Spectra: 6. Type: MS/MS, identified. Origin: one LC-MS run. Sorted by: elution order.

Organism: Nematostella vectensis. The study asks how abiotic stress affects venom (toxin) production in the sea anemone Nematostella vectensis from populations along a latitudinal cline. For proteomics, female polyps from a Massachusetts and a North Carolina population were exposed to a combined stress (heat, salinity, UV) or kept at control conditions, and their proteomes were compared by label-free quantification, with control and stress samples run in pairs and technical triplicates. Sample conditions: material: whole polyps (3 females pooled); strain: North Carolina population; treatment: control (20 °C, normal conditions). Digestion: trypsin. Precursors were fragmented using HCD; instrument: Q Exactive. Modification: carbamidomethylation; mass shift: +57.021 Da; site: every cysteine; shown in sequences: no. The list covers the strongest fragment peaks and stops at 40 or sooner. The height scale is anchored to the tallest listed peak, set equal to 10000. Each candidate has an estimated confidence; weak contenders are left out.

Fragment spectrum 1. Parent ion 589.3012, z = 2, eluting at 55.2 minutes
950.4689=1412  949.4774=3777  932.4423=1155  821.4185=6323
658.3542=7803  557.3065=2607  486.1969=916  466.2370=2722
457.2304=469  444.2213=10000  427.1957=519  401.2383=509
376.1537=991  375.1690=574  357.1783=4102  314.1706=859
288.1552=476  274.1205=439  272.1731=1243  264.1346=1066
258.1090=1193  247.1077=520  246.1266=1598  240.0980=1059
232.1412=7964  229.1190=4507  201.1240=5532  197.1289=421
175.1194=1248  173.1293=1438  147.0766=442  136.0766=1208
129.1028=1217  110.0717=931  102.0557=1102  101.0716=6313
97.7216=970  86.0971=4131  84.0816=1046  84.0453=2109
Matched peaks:
- 175.12: y1
- 232.14: y2
- 444.22: y4
- 557.31: y5
- 658.35: y6
- 821.42: y7
- 949.48: y8
- 229.12: b2
- 357.18: b3
- 427.20: y4-NH3
- 932.44: y8-NH3
- 466.24: y8-H2O++
- 201.12: a2
- 240.10: int. EQ-H2O
- 258.11: int. EQ
- 84.05: E-H2O immonium
- 86.10: L/I immonium
- 101.07: Q immonium
- 102.06: E immonium
- 136.08: Y immonium
Top candidate: VEQYTLPDGR
Match probability: 0.99
Modified residues: none | Calculated mass: 1176.5775 Da | Share of listed intensity explained: 81% | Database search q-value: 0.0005 | Peptide ends: one end was not made by the enzyme

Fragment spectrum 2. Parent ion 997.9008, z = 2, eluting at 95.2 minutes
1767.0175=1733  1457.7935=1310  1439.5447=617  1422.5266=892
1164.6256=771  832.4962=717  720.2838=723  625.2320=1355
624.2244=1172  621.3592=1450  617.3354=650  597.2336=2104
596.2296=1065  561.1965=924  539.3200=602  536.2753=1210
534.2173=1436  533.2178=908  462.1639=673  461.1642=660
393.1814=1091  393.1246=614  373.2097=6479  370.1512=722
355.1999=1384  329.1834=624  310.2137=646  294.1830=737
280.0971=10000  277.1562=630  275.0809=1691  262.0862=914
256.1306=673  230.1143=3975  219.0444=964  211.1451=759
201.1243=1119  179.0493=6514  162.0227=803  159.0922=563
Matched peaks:
- 179.05: y1
- 280.10: y2
- 393.18: y3
- 1439.54: b13
- 262.09: y2-H2O
- 561.20: b5-NH3
- 1422.53: b13-NH3
Top candidate: QDGNYADSSNCNLYITC
Match probability: 0.90
Modified residues: only the fixed ones | Calculated mass: 1993.7782 Da | Share of listed intensity explained: 34% | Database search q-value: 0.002 | Peptide ends: one end was not made by the enzyme

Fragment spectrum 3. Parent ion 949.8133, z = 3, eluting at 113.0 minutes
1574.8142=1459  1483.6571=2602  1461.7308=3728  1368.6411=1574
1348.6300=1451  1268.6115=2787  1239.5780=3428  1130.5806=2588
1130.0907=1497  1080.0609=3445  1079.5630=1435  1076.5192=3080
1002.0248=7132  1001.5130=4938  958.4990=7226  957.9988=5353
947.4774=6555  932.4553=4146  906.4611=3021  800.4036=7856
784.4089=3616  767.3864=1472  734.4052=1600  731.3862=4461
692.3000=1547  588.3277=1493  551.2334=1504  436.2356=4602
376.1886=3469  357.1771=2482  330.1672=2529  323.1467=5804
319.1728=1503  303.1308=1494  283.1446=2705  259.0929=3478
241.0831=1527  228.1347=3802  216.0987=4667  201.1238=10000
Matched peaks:
- 731.39: y6
- 1461.73: y13
- 1574.81: y14
- 958.00: y17++
- 1001.51: y18++
- 1079.56: y20++
- 1130.09: y21++
- 201.12: b2
- 330.17: b3
- 228.13: int. GGL
- 357.18: int. IEN
- 958.50: y17++ iso1
- 1080.06: y20++ iso1
Top candidate: SLEEETGVSPGWIENGGLFIANNKER selected as M+1
Match probability: 0.90
Modified residues: none | Calculated mass: 2845.3883 Da | Share of listed intensity explained: 38% | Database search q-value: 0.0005

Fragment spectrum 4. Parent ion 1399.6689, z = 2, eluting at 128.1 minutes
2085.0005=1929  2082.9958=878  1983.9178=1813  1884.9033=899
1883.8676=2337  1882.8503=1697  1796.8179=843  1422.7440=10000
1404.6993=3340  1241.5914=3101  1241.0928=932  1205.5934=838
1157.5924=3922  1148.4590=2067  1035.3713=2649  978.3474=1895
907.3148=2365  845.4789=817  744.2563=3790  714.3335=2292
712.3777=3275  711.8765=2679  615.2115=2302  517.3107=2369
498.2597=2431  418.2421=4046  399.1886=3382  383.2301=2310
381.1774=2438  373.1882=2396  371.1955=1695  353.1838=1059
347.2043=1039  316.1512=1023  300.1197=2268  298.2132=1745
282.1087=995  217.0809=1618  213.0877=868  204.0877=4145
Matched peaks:
- 347.20: y3
- 418.24: y4
- 517.31: y5
- 845.48: y8
- 1404.70: y13
- 1983.92: y18
- 2083.00: y19
- 1241.09: y23++
- 217.08: b2
- 316.15: b3
- 714.33: b7
- 282.11: int. PDS-H2O
- 300.12: int. PDS
- 399.19: int. VPDS
- 498.26: int. PDSVV
- 1241.59: y23++ iso1
Top candidate: SEVPDSVVTSDFESLEDDTQVVATAR selected as M+2
Match probability: 0.90
Modified residues: none | Calculated mass: 2795.2985 Da | Share of listed intensity explained: 35% | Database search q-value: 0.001

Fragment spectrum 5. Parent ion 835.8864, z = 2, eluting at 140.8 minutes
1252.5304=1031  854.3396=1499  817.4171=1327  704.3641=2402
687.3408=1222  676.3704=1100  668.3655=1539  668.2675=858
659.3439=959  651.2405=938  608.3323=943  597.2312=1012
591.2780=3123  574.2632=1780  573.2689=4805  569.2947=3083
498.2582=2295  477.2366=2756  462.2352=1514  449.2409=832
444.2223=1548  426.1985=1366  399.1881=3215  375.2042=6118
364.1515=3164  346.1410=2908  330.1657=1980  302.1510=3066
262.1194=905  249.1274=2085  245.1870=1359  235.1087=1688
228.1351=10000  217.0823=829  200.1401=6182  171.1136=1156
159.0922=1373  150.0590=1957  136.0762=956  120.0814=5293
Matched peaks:
- 150.06: y1
- 249.13: y2
- 817.42: y8
- 597.23: b5
- 668.27: b6
- 854.34: b7
- 1252.53: b11
- 651.24: b6-NH3
- 120.08: F immonium
- 136.08: Y immonium
- 159.09: W immonium
Top candidate: GDFNYAWPTAEVAVM
Match probability: 0.90
Modified residues: none | Calculated mass: 1669.7446 Da | Share of listed intensity explained: 20% | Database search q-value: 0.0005 | Peptide ends: one end was not made by the enzyme

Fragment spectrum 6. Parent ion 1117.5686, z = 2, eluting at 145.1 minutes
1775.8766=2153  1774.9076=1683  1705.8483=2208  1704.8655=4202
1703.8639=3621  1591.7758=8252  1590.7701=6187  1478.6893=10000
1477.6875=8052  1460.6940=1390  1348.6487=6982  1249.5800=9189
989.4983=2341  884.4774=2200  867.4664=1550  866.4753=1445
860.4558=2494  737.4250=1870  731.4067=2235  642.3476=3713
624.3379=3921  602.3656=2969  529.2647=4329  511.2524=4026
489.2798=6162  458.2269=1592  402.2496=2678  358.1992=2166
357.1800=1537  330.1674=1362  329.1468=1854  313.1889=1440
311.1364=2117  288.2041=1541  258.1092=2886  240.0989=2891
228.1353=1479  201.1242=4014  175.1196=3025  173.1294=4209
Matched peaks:
- 175.12: y1
- 288.20: y2
- 402.25: y3
- 489.28: y4
- 602.37: y5
- 731.41: y6
- 860.46: y7
- 989.50: y8
- 1249.58: y10
- 1348.65: y11
- 1477.69: y12
- 1590.77: y13
- 1703.86: y14
- 1774.91: y15
- 201.12: b2
- 330.17: b3
- 458.23: b4
- 529.26: b5
- 642.35: b6
- 884.48: b8
- 511.25: b5-H2O
- 624.34: b6-H2O
- 737.43: b7-H2O
- 866.48: b8-H2O
- 173.13: a2
- 228.14: int. NL
- 240.10: int. EQ-H2O
- 258.11: int. EQ
- 311.14: int. EQA-H2O
- 313.19: int. QAL
- 329.15: int. EQA
- 357.18: int. VEQ
- 1478.69: y12 iso1
- 1591.78: y13 iso1
- 1704.87: y14 iso1
Top candidate: TVEQALLEVMEEEELSNLR selected as M+2
Match probability: 0.99
Modified residues: none | Calculated mass: 2231.0991 Da | Share of listed intensity explained: 93% | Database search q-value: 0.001